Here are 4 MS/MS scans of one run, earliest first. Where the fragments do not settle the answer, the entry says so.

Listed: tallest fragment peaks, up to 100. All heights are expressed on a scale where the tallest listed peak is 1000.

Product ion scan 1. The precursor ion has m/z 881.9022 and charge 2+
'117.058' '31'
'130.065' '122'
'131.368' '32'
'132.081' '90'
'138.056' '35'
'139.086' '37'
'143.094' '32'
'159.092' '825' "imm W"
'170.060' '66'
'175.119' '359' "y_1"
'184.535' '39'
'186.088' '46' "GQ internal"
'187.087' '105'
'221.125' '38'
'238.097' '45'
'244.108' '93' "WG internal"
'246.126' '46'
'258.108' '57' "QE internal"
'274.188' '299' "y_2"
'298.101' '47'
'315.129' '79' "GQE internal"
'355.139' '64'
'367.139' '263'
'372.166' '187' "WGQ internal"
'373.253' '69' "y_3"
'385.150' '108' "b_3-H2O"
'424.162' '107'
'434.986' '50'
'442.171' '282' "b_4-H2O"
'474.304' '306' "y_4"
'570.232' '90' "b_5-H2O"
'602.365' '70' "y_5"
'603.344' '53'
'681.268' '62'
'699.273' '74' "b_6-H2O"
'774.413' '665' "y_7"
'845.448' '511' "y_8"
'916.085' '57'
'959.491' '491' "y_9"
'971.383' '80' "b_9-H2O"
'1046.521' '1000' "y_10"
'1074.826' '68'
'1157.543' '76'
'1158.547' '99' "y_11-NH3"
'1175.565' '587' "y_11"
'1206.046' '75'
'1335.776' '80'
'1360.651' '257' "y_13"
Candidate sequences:
- ESWGQESNAGN[Deamidated]QTVVR (55%)
- ESWGQESNAGNQ[Deamidated]TVVR (40%)

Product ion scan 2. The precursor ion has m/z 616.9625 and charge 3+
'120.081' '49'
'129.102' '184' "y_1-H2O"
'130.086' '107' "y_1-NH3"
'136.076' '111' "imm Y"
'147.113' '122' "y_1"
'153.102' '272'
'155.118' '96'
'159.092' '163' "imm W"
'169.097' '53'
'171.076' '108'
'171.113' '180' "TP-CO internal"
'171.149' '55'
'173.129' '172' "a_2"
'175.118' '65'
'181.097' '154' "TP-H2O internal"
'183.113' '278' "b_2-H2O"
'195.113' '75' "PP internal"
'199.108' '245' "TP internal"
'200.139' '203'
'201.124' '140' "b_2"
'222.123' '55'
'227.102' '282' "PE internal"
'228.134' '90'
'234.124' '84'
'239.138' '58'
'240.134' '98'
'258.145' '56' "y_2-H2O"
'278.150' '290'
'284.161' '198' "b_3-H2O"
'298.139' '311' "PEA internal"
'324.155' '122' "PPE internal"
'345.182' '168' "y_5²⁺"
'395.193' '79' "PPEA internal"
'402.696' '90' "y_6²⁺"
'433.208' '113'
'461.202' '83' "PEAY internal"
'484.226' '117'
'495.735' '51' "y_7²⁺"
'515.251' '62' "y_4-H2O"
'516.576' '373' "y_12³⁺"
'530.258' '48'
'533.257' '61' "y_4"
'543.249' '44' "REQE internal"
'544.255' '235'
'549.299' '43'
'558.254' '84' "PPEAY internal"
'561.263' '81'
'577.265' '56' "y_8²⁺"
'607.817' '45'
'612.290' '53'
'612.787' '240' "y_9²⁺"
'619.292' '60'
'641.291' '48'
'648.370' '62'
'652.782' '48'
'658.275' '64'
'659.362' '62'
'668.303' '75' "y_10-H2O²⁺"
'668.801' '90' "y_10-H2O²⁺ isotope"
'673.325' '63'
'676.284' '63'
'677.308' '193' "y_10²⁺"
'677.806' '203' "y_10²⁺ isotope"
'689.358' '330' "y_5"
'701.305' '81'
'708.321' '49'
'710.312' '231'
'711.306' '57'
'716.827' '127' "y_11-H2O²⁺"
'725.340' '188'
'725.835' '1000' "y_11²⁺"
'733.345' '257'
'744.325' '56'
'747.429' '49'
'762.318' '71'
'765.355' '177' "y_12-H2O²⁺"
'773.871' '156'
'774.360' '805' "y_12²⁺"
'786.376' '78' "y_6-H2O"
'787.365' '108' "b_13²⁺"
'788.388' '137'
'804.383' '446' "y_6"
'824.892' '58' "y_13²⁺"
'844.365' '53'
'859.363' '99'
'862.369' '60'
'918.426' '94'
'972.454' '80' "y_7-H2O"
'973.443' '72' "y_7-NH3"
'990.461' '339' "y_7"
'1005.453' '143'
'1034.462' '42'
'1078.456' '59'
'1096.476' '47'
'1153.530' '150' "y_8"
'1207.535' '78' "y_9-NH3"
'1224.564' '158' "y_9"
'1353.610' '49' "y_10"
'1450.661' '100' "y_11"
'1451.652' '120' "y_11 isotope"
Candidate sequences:
- ISTPPEAYWN[Deamidated]REQEK (99%)

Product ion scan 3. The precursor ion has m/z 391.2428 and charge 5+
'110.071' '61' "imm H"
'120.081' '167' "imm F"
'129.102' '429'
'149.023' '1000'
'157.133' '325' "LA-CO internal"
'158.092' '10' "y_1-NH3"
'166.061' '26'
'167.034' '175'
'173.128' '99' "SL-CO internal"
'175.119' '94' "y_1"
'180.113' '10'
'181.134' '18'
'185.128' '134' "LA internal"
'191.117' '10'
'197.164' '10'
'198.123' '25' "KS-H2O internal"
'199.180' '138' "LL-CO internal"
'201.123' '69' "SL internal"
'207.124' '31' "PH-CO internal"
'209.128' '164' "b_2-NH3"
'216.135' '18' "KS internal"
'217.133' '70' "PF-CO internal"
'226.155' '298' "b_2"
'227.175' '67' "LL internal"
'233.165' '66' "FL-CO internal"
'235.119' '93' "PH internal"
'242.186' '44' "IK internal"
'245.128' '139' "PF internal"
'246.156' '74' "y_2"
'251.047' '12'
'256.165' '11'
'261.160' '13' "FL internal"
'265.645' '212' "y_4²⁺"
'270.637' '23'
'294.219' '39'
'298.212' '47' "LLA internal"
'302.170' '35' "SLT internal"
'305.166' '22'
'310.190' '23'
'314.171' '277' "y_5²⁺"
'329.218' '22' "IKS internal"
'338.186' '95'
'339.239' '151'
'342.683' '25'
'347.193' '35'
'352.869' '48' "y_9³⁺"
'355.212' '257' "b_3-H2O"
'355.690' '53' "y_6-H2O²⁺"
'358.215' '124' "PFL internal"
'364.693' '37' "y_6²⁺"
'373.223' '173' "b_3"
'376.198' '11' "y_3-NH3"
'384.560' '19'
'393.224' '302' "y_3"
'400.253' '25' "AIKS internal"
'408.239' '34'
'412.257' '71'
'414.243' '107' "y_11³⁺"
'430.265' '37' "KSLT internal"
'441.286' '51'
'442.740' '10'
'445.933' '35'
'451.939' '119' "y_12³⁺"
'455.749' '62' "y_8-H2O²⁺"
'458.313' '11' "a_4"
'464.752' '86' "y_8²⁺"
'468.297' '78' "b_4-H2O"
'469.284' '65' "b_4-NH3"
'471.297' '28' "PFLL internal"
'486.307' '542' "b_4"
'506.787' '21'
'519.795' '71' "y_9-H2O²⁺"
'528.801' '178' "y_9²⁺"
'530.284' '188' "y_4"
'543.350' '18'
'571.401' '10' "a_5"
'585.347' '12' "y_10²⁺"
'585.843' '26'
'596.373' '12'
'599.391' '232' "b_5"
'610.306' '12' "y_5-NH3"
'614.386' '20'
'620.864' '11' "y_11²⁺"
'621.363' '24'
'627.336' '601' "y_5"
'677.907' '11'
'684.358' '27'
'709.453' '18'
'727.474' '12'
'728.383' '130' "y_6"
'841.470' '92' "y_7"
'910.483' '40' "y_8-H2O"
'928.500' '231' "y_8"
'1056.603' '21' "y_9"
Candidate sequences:
- KPFLLLAIKSLTPHFAR (99%)

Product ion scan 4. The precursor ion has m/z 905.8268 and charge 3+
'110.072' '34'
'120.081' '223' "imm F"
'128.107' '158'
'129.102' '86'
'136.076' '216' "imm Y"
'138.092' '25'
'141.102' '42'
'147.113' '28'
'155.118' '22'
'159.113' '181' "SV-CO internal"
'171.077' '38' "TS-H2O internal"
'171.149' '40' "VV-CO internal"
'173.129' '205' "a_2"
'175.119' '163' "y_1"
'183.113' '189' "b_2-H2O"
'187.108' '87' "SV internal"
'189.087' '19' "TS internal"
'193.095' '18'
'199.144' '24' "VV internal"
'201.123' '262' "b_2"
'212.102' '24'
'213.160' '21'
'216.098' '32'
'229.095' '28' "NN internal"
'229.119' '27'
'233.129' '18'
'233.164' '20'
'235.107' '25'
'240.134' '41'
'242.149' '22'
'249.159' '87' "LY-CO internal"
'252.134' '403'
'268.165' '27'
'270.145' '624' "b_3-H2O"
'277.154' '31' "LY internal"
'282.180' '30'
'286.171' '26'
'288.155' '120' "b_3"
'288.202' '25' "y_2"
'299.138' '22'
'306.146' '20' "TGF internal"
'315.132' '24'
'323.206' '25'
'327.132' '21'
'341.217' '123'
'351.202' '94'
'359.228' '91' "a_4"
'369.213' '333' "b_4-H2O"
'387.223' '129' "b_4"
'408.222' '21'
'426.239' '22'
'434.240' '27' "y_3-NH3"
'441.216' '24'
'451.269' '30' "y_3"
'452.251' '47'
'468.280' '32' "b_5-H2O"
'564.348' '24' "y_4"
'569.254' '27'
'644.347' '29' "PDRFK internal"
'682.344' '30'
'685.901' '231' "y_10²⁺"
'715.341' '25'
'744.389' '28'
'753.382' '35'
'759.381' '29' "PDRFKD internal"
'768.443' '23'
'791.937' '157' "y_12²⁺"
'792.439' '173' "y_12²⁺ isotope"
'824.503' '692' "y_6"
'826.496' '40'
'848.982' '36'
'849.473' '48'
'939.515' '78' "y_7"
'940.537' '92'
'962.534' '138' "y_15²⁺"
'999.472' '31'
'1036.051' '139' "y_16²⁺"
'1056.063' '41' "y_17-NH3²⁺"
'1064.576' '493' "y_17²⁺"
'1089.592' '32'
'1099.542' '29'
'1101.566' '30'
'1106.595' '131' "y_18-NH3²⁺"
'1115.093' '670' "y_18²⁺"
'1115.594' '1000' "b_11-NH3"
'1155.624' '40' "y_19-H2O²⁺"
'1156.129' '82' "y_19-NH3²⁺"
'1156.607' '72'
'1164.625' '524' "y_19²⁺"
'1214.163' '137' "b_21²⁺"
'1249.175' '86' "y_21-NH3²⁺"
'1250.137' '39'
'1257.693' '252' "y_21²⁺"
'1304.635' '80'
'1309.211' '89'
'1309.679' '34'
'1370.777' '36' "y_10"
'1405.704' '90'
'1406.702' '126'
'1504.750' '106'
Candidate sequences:
- VTSVVTGFNNLPDRFKDFLLYLR with an M+1 precursor (90%)

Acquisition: Source species: Homo sapiens. The digest was prepared with trypsin. The method of fragmentation was HCD.